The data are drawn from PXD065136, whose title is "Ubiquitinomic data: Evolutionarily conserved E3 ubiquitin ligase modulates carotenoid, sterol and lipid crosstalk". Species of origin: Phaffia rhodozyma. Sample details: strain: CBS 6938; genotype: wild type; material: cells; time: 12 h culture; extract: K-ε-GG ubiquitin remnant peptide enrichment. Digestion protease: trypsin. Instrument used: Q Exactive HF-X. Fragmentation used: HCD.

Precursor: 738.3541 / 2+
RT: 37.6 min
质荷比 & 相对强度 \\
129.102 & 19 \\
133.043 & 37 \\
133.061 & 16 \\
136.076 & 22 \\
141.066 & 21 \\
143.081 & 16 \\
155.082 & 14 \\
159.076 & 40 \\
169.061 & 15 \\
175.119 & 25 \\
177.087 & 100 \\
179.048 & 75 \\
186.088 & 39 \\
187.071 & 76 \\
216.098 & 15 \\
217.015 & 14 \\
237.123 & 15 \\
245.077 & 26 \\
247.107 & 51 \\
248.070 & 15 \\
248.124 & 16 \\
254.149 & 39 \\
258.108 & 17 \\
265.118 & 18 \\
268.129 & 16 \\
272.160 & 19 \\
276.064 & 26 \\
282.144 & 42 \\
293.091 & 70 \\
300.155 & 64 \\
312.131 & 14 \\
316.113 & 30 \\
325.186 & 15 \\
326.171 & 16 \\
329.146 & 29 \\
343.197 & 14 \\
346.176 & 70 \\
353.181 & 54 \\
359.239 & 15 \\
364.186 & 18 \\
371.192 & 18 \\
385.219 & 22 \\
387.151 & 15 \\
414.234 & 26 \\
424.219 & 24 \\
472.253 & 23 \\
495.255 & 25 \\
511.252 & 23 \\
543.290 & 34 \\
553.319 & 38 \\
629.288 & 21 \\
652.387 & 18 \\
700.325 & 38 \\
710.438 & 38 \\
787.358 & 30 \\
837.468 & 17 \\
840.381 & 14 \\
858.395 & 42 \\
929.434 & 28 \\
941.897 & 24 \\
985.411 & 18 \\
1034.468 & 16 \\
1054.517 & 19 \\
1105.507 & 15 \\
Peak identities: 177.087 (y2) | 248.124 (y3) | 1034.468 (y10) | 1105.507 (y11) | 187.071 (b2) | 300.155 (b3) | 371.192 (b4) | 858.395 (y8-H2O) | 929.434 (y9-H2O) | 169.061 (b2-H2O) | 282.144 (b3-H2O) | 353.181 (b4-H2O) | 424.219 (b5-H2O) | 511.252 (b6-H2O) | 159.076 (a2) | 272.160 (a3) | 343.197 (a4) | 258.108 (int AAD) | 316.113 (int ADE) | 385.219 (int AK[GG]A) | 387.151 (int AADE) | 472.253 (int ASAK[GG])
Possible sequences:
  EGIAASAK[GG]AADEASA (fairly confident, 90%)
Modifications: a diglycine remnant of ubiquitin on K8; Calculated monoisotopic mass: 1474.6900 Da; Mass error: +2.5 ppm; Protein match: Uncharacterized protein (A0A0F7SFH0); Taxon: Phaffia rhodozyma; Precursor neutral mass: 1474.694 Da